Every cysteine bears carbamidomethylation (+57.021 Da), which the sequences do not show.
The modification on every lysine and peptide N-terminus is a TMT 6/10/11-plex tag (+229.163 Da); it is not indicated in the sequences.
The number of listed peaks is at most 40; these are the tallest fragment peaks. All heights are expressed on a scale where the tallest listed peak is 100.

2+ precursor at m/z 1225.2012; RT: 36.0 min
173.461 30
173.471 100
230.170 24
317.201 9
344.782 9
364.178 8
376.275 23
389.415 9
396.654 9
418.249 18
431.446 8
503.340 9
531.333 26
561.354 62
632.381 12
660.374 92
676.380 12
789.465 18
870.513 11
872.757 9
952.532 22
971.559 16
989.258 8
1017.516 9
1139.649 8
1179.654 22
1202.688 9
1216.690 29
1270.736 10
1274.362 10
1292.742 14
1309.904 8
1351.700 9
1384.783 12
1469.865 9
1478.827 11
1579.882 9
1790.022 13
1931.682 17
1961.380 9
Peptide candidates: {"STLEPLTSVLNLYLDGQK": "99%"}
Molecular formula: C105[13C]8H187N23[15N]2O34 | Calculated monoisotopic mass: 2448.3881 Da | Precursor error: -0.1 ppm | Share of listed intensity explained: 64% | Bonds covered: 14 of 17 | Protein: Acetyl-CoA carboxylase-like protein (CTHT_0021690, G0S3L5) | Position in protein: 902-919 | Order not fixed by the main ion series: P5-L6, S8-V9, G16-Q17
Annotated peaks:
- intact tag, 230.170
- b1, 317.201
- y1, 376.275
- b2, 418.249
- a3, 503.340
- b3, 531.333
- y3, 561.354
- a4, 632.381
- b4, 660.374
- y4, 676.380
- y5, 789.465
- b6, 870.513
- y6, 952.532
- b7, 971.559
- b9-H2O, 1139.649
- y8, 1179.654
- parent-NH3 2+, 1216.690
- b10, 1270.736
- y9, 1292.742
- b11, 1384.783
- y11, 1478.827
- y12, 1579.882
- y14, 1790.022

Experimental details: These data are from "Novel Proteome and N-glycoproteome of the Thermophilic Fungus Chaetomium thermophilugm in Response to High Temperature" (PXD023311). Organism of origin: Thermochaetoides thermophila. Proteins were digested with trypsin. Precursors were fragmented using HCD; instrument: Q Exactive Plus.